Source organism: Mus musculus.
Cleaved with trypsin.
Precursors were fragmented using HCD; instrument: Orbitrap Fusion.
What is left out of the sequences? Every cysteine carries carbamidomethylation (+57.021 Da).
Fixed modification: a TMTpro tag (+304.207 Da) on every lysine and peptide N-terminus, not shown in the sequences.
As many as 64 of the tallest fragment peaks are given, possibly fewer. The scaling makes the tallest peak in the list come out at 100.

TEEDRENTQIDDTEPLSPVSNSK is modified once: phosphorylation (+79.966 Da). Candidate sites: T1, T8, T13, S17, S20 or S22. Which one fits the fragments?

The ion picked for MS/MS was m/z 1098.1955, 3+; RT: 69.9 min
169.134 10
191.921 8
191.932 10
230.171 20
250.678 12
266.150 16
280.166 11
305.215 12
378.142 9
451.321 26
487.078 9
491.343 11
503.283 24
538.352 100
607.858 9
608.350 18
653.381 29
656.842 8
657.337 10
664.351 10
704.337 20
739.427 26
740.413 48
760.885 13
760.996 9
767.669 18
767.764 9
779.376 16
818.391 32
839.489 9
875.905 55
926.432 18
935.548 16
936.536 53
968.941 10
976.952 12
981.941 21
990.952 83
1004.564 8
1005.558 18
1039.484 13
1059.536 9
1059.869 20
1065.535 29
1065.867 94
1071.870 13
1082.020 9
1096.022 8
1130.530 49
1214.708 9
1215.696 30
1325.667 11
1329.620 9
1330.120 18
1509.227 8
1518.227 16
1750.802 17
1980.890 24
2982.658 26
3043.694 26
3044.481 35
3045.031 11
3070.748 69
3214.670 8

S17, not S20, is consistent with y(4)+ at 739.427 and y(6)+ at 935.548. With the modification on S17 there is a fit to b(13)++ at 926.432, b(14)++ at 990.952 and b(14)+ at 1980.890; with it on T13 there is not. Agreement with y(2)+ at 538.352, y(4)+ at 739.427 and y(6)+ at 935.548 is found for S17 but not for S22. The peptide is TEEDRENTQIDDTEPLS[Phospho]PVSNSK, with the modification on S17.

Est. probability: 99%
Fragment matches: cleaved tag (305.215); int PLS[Phospho] (378.142); y(1)+ (451.321); y(2)+ (538.352); y(9)-H3PO4++ (607.858); y(9)++ (656.842); b(3)+ (664.351); b(9)++ (704.337); y(4)+ (739.427); b(10)++ (760.885); b(4)+ (779.376); b(11)++ (818.391); b(12)++ (875.905); b(13)++ (926.432); y(6)+ (935.548); b(14)-H2O++ (981.941); b(14)++ (990.952); y(7)-H3PO4+ (1004.564); b(15)++ (1039.484); parent-H3PO4+++ (1065.535); parent-H3PO4+++ iso1 (1065.867); b(16)++ (1096.022); b(17)-H3PO4++ (1130.530); y(9)-H3PO4+ (1214.708); b(12)+ (1750.802); b(14)+ (1980.890)